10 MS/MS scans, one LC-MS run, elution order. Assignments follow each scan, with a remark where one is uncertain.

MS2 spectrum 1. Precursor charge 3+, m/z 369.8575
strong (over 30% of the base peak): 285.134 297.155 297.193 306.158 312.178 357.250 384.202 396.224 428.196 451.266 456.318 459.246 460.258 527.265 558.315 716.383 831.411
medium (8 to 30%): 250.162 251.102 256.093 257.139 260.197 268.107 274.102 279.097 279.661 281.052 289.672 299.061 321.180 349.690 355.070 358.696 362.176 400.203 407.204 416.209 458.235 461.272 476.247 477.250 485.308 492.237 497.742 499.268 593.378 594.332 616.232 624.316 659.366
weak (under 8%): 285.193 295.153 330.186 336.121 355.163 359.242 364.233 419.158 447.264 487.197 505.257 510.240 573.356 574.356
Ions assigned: {"312.178": "y2", "459.246": "y3", "558.315": "y4", "279.661": "y4²⁺", "659.366": "y5", "330.186": "y5²⁺", "716.383": "y6", "358.696": "y6²⁺", "831.411": "y7", "416.209": "y7²⁺", "497.742": "y8²⁺", "295.153": "y2-NH3", "321.180": "y5-H2O²⁺", "349.690": "y6-H2O²⁺", "407.204": "y7-H2O²⁺", "256.093": "internal-DGT-H2O", "274.102": "internal-DGT", "336.121": "internal-YDG", "384.202": "internal-VFH"}
Putative peptide: LYDGTVFHR [0.99]

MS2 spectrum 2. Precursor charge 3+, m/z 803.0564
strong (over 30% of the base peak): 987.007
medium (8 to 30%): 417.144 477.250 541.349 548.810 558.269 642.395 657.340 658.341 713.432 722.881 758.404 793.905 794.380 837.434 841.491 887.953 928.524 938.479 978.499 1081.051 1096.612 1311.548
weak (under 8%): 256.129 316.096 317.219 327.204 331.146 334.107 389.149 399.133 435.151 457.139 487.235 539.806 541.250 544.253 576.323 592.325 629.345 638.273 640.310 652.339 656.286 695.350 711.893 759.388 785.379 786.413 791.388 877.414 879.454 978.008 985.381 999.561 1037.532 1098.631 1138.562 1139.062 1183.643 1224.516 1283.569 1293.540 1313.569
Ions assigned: none made
Putative peptide: no confident match

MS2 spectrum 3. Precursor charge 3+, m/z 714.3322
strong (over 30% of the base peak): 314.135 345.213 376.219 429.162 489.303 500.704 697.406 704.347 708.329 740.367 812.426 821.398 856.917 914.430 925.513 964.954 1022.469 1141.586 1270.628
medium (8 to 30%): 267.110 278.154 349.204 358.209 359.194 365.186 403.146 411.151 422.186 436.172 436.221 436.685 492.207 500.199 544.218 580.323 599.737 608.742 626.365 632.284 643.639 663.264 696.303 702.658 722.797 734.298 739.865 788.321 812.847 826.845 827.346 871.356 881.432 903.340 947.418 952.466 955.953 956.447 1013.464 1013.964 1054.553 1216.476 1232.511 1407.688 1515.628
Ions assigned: {"376.219": "y3", "489.303": "y4", "626.365": "y5", "697.406": "y6", "349.204": "y6²⁺", "812.426": "y7", "925.513": "y8", "1054.553": "y9", "1141.586": "y10", "1270.628": "y11", "1407.688": "y12", "704.347": "y12²⁺", "739.865": "y13²⁺", "821.398": "y14²⁺", "856.917": "y15²⁺", "914.430": "y16²⁺", "964.954": "y17²⁺", "643.639": "y17³⁺", "1022.469": "y18²⁺", "314.135": "b3", "429.162": "b4", "500.199": "b5", "663.264": "b6", "734.298": "b7", "871.356": "b8", "500.704": "b9²⁺", "544.218": "b10²⁺", "1216.476": "b11", "608.742": "b11²⁺", "722.797": "b13²⁺", "1515.628": "b14", "826.845": "b15²⁺", "947.418": "b17²⁺", "358.209": "y3-H2O", "359.194": "y3-NH3", "955.953": "y17-H2O²⁺", "956.447": "y17-NH3²⁺", "1013.464": "y18-H2O²⁺", "411.151": "b4-H2O", "599.737": "b11-H2O²⁺", "708.329": "precursor-H2O³⁺", "267.110": "internal-HE", "403.146": "internal-DTDA", "740.367": "y13²⁺ M+1", "827.346": "b15²⁺ M+1", "1013.964": "y18-H2O²⁺ M+1"}
Putative peptide: PDTDAYAHESELDAHLQTK [0.99]

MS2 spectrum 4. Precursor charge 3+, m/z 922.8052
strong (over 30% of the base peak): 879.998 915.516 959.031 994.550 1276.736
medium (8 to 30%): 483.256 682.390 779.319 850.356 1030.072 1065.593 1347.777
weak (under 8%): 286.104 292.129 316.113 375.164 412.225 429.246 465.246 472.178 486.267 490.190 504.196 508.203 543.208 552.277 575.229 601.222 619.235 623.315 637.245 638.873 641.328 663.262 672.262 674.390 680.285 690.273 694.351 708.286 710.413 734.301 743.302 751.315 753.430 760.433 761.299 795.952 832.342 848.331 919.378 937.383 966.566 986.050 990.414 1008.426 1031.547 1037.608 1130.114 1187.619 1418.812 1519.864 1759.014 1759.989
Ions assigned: {"429.246": "y5", "486.267": "y6", "682.390": "y8", "753.430": "y9", "966.566": "y11", "1037.608": "y12", "1276.736": "y15", "638.873": "y15²⁺", "1347.777": "y16", "674.390": "y16²⁺", "1418.812": "y17", "1519.864": "y18", "760.433": "y18²⁺", "795.952": "y19²⁺", "879.998": "y21²⁺", "915.516": "y22²⁺", "959.031": "y23²⁺", "994.550": "y24²⁺", "1030.072": "y25²⁺", "1065.593": "y26²⁺", "1130.114": "y27²⁺", "1187.619": "y28²⁺", "292.129": "b3", "508.203": "b5", "637.245": "b6", "708.286": "b7", "779.319": "b8", "850.356": "b9", "937.383": "b10", "1008.426": "b11", "412.225": "y5-NH3", "986.050": "y24-NH3²⁺", "375.164": "b4-H2O", "490.190": "b5-H2O", "619.235": "b6-H2O", "690.273": "b7-H2O", "832.342": "b9-H2O", "919.378": "b10-H2O", "990.414": "b11-H2O", "680.285": "a7", "316.113": "internal-DEA", "465.246": "internal-PVGPGG", "483.256": "internal-PAATAA"}
Putative peptide: GFSTDEAAASAPAATAAPAAAAK[+14.0157]APVGPGGAK [0.85]

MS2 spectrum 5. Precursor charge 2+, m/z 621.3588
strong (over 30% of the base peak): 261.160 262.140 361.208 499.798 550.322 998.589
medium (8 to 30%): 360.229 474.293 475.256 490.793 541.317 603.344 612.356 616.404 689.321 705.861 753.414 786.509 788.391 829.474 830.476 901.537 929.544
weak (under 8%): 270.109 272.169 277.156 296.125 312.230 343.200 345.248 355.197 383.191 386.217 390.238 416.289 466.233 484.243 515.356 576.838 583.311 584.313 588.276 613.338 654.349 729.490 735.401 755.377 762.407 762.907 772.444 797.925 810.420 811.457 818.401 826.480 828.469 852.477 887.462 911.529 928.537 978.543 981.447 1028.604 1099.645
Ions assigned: {"345.248": "y3", "416.289": "y4", "515.356": "y5", "616.404": "y6", "729.490": "y7", "786.509": "y8", "901.537": "y9", "998.589": "y10", "499.798": "y10²⁺", "1099.645": "y11", "550.322": "y11²⁺", "490.793": "y10-H2O²⁺", "541.317": "y11-H2O²⁺", "576.838": "y12-H2O²⁺", "612.356": "precursor-H2O²⁺", "270.109": "internal-PDG", "383.191": "internal-PDGL", "484.243": "internal-PDGLT", "583.311": "internal-PDGLTV"}
Putative peptide: AATPDGLTVAVVK [0.99]

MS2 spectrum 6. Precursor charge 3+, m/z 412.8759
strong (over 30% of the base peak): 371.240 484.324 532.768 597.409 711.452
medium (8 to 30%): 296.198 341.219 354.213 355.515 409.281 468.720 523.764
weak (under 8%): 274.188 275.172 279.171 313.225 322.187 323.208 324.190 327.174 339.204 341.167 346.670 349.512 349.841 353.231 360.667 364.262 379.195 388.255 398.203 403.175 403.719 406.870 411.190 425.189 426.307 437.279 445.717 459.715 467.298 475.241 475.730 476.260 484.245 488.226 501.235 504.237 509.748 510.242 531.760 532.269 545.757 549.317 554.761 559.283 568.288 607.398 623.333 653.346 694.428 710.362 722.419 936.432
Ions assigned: {"275.172": "y3", "388.255": "y4", "484.245": "y9²⁺", "532.768": "y10²⁺", "355.515": "y10³⁺", "568.288": "y11²⁺", "379.195": "y11³⁺", "475.241": "y9-H2O²⁺", "475.730": "y9-NH3²⁺", "523.764": "y10-H2O²⁺", "559.283": "y11-H2O²⁺", "406.870": "precursor-H2O³⁺"}
Putative peptide: TAPAVLEELGAK, carrying a calcium ion in place of two protons (+37.947 Da) at an undetermined site [0.40]

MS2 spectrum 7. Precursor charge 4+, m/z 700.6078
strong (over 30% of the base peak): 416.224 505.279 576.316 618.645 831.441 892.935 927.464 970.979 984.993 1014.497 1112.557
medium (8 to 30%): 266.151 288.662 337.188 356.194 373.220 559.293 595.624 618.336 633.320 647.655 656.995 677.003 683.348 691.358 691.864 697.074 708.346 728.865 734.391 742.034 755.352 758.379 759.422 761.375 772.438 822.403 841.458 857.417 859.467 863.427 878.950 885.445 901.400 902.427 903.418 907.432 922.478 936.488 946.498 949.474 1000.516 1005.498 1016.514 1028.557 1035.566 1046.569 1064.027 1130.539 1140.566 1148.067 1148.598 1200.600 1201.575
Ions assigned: {"734.391": "y7", "831.441": "y8", "416.224": "y8²⁺", "822.403": "y15²⁺", "927.464": "y17²⁺", "970.979": "y18²⁺", "1014.497": "y19²⁺", "1064.027": "y20²⁺", "505.279": "b4", "576.316": "b5", "288.662": "b5²⁺", "337.188": "b6²⁺", "772.438": "b7", "859.467": "b8", "946.498": "b9", "857.417": "b15²⁺", "892.935": "b16²⁺", "949.474": "b17²⁺", "984.993": "b18²⁺", "1112.557": "b21²⁺", "1148.067": "b22²⁺", "885.445": "y9-NH3", "1005.498": "y19-H2O²⁺", "559.293": "b5-NH3", "841.458": "b8-H2O"}
Putative peptide: KYNVAPVSSPIEVQYAIAPGTAMVQK, carrying a calcium ion in place of two protons (+37.947 Da) at an undetermined site [0.90]

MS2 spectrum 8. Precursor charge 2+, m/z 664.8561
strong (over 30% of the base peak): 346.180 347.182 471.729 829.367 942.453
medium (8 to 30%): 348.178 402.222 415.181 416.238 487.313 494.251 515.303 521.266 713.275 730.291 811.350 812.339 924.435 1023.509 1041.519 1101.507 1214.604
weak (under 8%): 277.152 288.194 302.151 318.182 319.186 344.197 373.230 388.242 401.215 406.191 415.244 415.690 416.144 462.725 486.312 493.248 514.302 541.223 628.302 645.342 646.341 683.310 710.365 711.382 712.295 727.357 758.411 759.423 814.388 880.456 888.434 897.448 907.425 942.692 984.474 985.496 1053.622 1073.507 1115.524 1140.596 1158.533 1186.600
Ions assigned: {"288.194": "y3", "730.291": "b7", "829.367": "b8", "942.453": "b9", "1041.519": "b10", "1140.596": "b11", "541.223": "b5-NH3", "712.295": "b7-H2O", "713.275": "b7-NH3", "811.350": "b8-H2O", "812.339": "b8-NH3", "924.435": "b9-H2O", "1023.509": "b10-H2O", "416.144": "internal-NEGD"}
Putative peptide: QSVNEGDVLVVLG [0.90]

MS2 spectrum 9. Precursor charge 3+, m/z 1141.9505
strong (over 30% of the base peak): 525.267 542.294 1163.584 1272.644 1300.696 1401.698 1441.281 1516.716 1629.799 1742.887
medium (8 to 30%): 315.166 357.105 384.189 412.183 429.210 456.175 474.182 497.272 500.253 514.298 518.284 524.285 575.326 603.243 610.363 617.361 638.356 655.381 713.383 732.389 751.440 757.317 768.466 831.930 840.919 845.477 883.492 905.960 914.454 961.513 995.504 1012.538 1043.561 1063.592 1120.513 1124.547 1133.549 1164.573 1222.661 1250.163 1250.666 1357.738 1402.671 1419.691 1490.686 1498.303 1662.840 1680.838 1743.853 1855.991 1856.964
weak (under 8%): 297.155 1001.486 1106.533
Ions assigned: {"961.513": "y9", "1043.561": "y20²⁺", "1250.163": "y25²⁺", "1300.696": "y26²⁺", "1441.281": "y29²⁺", "1498.303": "y30²⁺", "315.166": "b4", "542.294": "b6", "297.155": "b4-H2O", "524.285": "b6-H2O", "525.267": "b6-NH3", "1222.661": "b26-H2O²⁺", "514.298": "a6", "1250.666": "y25²⁺ M+1"}
Putative peptide: AVSGINPAITGGGLEPARPATLLFGTEGSEATLVR isolated at M+1 [0.60]

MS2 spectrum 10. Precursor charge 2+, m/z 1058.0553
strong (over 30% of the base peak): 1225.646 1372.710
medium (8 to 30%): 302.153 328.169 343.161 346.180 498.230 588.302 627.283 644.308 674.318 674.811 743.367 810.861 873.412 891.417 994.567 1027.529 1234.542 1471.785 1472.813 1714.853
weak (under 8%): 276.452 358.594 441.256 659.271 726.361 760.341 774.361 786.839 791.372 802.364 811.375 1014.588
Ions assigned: {"1027.529": "y9", "1225.646": "y11", "1372.710": "y12", "1471.785": "y13", "1714.853": "y15", "302.153": "b3", "644.308": "b6", "743.367": "b7", "498.230": "b5-NH3", "627.283": "b6-NH3", "726.361": "b7-NH3", "873.412": "b8-NH3", "343.161": "internal-VNE"}
Putative peptide: MGLVNEVFPTPEALLEEAR [0.90]

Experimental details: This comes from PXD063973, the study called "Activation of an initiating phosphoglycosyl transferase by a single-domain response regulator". Sample: Myxococcus xanthus DK 1622. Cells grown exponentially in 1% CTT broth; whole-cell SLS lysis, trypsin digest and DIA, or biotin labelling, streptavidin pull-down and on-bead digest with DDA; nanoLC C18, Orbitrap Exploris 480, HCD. Proteins were digested with trypsin. Instrument: Orbitrap Exploris 480 (fragmentation by HCD).